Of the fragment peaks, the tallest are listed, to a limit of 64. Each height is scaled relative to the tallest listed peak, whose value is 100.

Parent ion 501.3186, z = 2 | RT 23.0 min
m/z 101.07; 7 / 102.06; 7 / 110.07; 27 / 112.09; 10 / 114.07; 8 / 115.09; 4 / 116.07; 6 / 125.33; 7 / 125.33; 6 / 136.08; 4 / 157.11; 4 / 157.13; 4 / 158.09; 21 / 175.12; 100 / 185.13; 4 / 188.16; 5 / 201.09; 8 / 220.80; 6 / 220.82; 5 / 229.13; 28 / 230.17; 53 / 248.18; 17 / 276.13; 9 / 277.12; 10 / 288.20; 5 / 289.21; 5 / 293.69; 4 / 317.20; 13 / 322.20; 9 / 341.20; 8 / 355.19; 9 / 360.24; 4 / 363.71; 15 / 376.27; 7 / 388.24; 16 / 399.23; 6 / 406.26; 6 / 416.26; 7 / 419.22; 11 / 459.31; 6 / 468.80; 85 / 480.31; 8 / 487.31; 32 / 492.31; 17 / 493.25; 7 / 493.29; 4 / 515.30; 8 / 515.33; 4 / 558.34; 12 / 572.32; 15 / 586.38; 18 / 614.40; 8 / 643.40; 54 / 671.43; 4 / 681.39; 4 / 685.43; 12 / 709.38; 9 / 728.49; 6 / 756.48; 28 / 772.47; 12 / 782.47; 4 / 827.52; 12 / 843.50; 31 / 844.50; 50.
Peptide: (tmt)-SAVVGLAR - 99%
Calculated monoisotopic mass: 1000.6232 Da
Precursor error: -0.6 ppm
Identified fragments:
m/z 101.07; 7 <none> / 102.06; 7 <none> / 110.07; 27 <none> / 112.09; 10 <imm. R-NH3> / 114.07; 8 <none> / 115.09; 4 <none> / 116.07; 6 <none> / 125.33; 7 <none> / 125.33; 6 <none> / 136.08; 4 <none> / 157.11; 4 <y1-H2O> / 157.13; 4 <LA-CO internal> / 158.09; 21 <y1-NH3> / 175.12; 100 <y1> / 185.13; 4 <LA internal> / 188.16; 5 <none> / 201.09; 8 <none> / 220.80; 6 <none> / 220.82; 5 <none> / 229.13; 28 <y2-NH3> / 230.17; 53 <whole tag> / 248.18; 17 <none> / 276.13; 9 <none> / 277.12; 10 <none> / 288.20; 5 <none> / 289.21; 5 <a1> / 293.69; 4 <none> / 317.20; 13 <b1> / 322.20; 9 <none> / 341.20; 8 <none> / 355.19; 9 <none> / 360.24; 4 <a2> / 363.71; 15 <none> / 376.27; 7 <none> / 388.24; 16 <b2> / 399.23; 6 <y4-NH3> / 406.26; 6 <none> / 416.26; 7 <y4> / 419.22; 11 <none> / 459.31; 6 <a3> / 468.80; 85 <none> / 480.31; 8 <none> / 487.31; 32 <b3> / 492.31; 17 <parent-H2O²⁺> / 493.25; 7 <none> / 493.29; 4 <none> / 515.30; 8 <none> / 515.33; 4 <y5> / 558.34; 12 <none> / 572.32; 15 <none> / 586.38; 18 <b4> / 614.40; 8 <y6> / 643.40; 54 <b5> / 671.43; 4 <none> / 681.39; 4 <none> / 685.43; 12 <y7> / 709.38; 9 <none> / 728.49; 6 <a6> / 756.48; 28 <b6> / 772.47; 12 <none> / 782.47; 4 <none> / 827.52; 12 <b7> / 843.50; 31 <none> / 844.50; 50 <none>.

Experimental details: Sample species: Oceanidesulfovibrio marinus. The sample: run type: fraction series; strain: CS1; material: cells. The proteins underwent trypsin digestion. Spectra from Q Exactive Plus, fragmentation method HCD.